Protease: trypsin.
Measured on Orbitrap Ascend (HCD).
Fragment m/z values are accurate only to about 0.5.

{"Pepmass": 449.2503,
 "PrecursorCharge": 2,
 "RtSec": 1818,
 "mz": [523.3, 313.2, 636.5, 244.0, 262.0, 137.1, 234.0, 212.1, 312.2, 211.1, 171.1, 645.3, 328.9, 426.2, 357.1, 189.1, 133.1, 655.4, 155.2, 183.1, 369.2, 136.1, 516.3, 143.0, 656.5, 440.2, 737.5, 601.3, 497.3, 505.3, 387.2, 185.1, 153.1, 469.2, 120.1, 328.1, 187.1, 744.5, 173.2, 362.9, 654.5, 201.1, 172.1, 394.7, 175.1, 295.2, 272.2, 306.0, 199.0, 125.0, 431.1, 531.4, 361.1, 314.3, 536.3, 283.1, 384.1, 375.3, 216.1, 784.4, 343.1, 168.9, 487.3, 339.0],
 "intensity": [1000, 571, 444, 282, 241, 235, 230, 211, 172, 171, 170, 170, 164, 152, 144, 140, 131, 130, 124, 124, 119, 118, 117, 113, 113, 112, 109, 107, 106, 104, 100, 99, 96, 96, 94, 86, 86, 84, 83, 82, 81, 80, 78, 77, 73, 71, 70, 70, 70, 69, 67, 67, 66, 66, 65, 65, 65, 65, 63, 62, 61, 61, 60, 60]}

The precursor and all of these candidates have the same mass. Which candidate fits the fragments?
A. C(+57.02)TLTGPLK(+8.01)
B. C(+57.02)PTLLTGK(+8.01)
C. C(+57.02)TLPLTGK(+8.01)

C. Matched b and y fragment ions: 8 for A, 6 for B and 10 for C.

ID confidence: confident
What each peak is:
155.2 y1
212.1 y2
313.2 y3
426.2 y4
523.3 y5
636.5 y6
737.5 y7
262.0 b2
375.3 b3
137.1 y1-18
295.2 y3-18
505.3 y5-18
244.0 b2-18
357.1 b3-18
133.1 a1
234.0 a2
440.2 parent-18(2+)